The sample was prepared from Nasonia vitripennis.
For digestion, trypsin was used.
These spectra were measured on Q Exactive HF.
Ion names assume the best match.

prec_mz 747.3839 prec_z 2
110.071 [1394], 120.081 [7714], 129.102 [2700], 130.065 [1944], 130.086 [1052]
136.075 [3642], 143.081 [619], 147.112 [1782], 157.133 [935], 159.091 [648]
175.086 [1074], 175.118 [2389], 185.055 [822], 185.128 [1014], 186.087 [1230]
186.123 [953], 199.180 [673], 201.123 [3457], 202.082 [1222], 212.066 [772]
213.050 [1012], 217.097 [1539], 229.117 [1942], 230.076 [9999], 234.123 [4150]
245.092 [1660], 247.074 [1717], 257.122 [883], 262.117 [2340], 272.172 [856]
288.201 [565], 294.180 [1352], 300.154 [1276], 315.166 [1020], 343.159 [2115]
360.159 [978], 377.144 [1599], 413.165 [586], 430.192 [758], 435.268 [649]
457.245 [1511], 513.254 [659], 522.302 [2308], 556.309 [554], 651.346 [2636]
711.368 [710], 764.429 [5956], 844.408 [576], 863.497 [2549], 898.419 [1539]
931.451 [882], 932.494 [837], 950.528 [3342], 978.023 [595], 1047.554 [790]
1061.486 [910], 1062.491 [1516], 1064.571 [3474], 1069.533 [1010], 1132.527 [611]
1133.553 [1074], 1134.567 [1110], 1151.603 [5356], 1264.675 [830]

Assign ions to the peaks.
y1+ +R at 175.118, y2+ +L at 288.201, y3+ +F at 435.268, y4+ +S at 522.302, y5+ +E at 651.346, y6+ +I at 764.429, y7+ +V at 863.497, y8+ +S at 950.528, y9+ +N at 1064.571, y10+ +S at 1151.603, y11+ +L at 1264.675, b2+ +DN at 230.076, b3+ +L at 343.159, b4+ +S at 430.192, y10-NH3+ at 1134.567, b2-H2O+ at 212.066, b2-NH3+ at 213.050, b4-NH3+ at 413.165, a2+ at 202.082, a3+ at 315.166, int(LS) at 201.123, immonium F at 120.081

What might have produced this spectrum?
DNLSNSVIESFLR
Confidence in the match: 99%

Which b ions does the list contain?
b2, b3 and b4.

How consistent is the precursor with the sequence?
The mass error is +0.7 ppm, as the calculated m/z is 747.3834.